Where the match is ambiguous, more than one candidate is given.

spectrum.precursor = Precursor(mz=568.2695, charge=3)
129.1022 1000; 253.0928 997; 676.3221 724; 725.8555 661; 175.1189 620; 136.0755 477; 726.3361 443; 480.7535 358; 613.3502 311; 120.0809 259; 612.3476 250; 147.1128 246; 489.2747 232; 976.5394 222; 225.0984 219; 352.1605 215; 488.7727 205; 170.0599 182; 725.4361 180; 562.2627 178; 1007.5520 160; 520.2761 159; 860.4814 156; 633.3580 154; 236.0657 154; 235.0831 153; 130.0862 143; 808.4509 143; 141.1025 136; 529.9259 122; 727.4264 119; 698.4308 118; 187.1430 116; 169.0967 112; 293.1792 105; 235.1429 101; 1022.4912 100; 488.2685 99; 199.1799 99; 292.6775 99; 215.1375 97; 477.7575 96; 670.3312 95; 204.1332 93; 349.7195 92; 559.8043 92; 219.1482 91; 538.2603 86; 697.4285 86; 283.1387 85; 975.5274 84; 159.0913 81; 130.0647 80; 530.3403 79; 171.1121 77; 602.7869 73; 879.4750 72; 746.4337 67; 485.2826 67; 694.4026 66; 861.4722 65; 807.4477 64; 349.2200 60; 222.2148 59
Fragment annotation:
  120.0809 Imm-F
  136.0755 Imm-Y
  175.1189 y1+
  225.0984 a2+
  235.0831 b2-H2O+
  253.0928 b2+
  352.1605 b3+
  480.7535 y7++
  529.9259 y12+++
  562.2627 p-H2O+++
  602.7869 y9++
  676.3221 y10++
  725.8555 y11++
Proposed sequence: DHVFEDSYRELHR - 99%
Modified residues: none; Error: +0.4 ppm; Intensity explained: 41%; Backbone bonds with an ion: 6 of 12; From protein: E3 ubiquitin-protein ligase HUWE1 (HUWE1, Q7Z6Z7); Taxon: Homo sapiens

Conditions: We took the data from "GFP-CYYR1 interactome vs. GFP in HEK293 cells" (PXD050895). This sample is of Homo sapiens origin. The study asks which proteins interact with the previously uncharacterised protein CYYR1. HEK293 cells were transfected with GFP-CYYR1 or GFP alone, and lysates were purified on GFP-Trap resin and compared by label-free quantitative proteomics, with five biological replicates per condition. Sample conditions: strain: HEK293; material: cell lysate; extract: GFP-Trap affinity pull-down. The peptides come from proteins digested with trypsin. The instrument was Q Exactive HF-X, and the fragmentation method was HCD.